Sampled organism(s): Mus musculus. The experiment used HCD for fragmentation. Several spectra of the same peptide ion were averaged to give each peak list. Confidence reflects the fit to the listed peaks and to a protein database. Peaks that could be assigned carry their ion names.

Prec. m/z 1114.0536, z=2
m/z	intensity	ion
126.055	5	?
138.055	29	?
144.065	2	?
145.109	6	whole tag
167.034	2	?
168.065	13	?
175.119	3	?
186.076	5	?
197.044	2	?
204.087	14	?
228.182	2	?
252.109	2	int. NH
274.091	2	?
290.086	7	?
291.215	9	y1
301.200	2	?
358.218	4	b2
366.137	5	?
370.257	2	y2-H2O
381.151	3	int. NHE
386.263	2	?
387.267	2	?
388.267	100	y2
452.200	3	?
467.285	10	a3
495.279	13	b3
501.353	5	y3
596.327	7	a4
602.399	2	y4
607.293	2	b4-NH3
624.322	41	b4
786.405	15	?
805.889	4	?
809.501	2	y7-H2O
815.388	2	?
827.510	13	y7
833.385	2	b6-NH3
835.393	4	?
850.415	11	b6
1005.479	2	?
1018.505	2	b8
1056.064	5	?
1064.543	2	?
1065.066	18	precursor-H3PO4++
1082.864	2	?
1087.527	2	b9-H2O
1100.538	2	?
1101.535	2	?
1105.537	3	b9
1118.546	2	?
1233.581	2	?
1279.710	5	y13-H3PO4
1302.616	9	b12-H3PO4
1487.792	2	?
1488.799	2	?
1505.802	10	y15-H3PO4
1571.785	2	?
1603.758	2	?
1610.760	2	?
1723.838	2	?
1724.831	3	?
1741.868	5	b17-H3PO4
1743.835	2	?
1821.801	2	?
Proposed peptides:
* [iTRAQ4plex]-VNHEPEPASGAS[Phospho]PGATIPK[iTRAQ4plex] [99%]
Calculated mass: 2226.0925 Da
Bonds covered: 11 of 18
Protein match: Myc box-dependent-interacting protein 1 (Bin1, O08539)
Residues the ladder does not order: V1-N2, P5-E6, P7-A8, G10-S12, P13-A15